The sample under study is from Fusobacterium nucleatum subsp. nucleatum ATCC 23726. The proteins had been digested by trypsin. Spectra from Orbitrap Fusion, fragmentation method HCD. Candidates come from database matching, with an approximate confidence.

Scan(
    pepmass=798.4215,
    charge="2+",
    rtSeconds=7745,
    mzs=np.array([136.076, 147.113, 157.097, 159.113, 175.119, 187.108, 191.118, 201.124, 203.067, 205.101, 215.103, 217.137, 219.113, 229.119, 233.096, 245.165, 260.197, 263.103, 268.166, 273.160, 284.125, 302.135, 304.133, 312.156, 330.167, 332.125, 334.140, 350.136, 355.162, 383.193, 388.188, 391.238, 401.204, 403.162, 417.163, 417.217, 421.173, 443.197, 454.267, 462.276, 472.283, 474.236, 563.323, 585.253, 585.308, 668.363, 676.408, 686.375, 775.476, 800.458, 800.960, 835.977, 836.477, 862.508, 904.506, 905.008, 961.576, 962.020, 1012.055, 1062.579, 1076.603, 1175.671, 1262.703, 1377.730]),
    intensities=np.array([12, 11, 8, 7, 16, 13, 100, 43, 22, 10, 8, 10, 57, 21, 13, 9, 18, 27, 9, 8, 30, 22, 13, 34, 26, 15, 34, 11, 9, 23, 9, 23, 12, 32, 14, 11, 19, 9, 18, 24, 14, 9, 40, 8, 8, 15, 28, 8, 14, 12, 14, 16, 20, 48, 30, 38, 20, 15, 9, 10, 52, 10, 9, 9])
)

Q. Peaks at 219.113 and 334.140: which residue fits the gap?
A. Delta = 115.027; match: aspartate (D) (residue mass 115.027).

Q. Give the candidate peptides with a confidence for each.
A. AFDSVDVSVITAMLK
Confidence in the match: very strong, 99%
Competing matches: n/a

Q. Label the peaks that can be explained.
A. y(1) at 147.113, SV-CO internal at 159.113, SV internal at 187.108, a(2) at 191.118, DS internal at 203.067, VD internal at 215.103, b(2) at 219.113, y(2) at 260.197, FD internal at 263.103, DSV-H2O internal at 284.125, DSV internal at 302.135, TAM internal at 304.133, FDS-H2O internal at 332.125, b(3) at 334.140, FDS internal at 350.136, y(3) at 391.238, SVDV internal at 401.204, b(4)-H2O at 403.162, DSVD internal at 417.163, ITAM internal at 417.217, b(4) at 421.173, y(4) at 462.276, y(9)-H2O++ at 472.283, y(5) at 563.323, y(6) at 676.408, y(7) at 775.476, y(8) at 862.508, y(9) at 961.576, y(10) at 1076.603, y(11) at 1175.671, y(12) at 1262.703, y(13) at 1377.730

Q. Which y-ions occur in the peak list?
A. y1, y2, y3, y4, y5, y6, y7, y8, y9, y10, y11, y12 and y13.

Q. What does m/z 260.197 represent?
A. m/z: 260.197 | Ion: y(2) | Description: the last 2 residues (LK), charge 1+

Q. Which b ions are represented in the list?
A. b2, b3 and b4.